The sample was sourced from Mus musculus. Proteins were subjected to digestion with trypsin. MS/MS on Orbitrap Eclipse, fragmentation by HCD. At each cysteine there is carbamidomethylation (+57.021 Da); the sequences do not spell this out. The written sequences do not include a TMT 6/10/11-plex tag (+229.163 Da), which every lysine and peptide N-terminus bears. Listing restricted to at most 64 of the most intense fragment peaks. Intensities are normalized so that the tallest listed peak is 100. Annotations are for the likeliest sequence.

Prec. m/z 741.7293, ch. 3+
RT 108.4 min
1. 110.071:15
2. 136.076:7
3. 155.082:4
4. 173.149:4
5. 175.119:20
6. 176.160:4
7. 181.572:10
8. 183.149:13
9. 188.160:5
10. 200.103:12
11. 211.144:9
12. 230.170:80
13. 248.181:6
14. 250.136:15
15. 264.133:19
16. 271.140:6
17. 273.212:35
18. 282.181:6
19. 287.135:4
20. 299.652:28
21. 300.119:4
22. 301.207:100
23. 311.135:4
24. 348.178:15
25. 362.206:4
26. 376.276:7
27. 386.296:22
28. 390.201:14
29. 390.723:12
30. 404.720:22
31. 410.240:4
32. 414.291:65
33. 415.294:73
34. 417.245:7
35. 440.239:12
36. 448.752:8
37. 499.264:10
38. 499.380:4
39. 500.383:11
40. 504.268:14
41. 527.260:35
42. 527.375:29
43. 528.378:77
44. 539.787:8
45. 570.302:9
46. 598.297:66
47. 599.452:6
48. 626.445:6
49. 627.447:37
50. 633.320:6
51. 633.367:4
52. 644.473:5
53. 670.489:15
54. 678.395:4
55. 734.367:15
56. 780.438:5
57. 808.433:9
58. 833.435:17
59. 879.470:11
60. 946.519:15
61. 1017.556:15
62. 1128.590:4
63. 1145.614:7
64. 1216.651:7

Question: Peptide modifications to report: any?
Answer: No modification to report.

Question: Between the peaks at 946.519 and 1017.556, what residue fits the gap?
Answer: Gap: 71.037 | Match: alanine (A) | Residue mass: 71.037

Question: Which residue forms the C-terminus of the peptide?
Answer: That is arginine (R).

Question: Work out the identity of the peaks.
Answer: y1 +R (175.12), y3 +LE (417.25), y5 +SE (633.32), y6 +T (734.37), y7 +V (833.44), y8 +L (946.52), y9 +A (1017.56), y10 +Q (1145.61), y11 +A (1216.65), b1 +C (390.20), b2 +H (527.26), b2 2+ (264.13), b3 +A (598.30), b3 2+ (299.65), b4 2+ +P (348.18), b5 +L (808.43), b5 2+ (404.72), b6 +A (879.47), b6 2+ (440.24), b7 2+ +Q (504.27), b8 2+ +A (539.79), y2-NH3 (287.14), y10-NH3 (1128.59), a1 (362.21), a2 (499.26), a3 (570.30), a5 (780.44), internal-AQA (271.14), internal-APL (282.18), internal-PLAQ (410.24), immonium H (110.07), whole tag (230.17)

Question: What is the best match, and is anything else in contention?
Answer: CHAPLAQAQALVTSELER
Estimated confidence: 99%

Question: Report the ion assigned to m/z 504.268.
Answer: Assignment for m/z 504.268: b7 2+, i.e. the first 7 residues (CHAPLAQ), charge 2+.

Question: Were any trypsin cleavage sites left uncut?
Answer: No.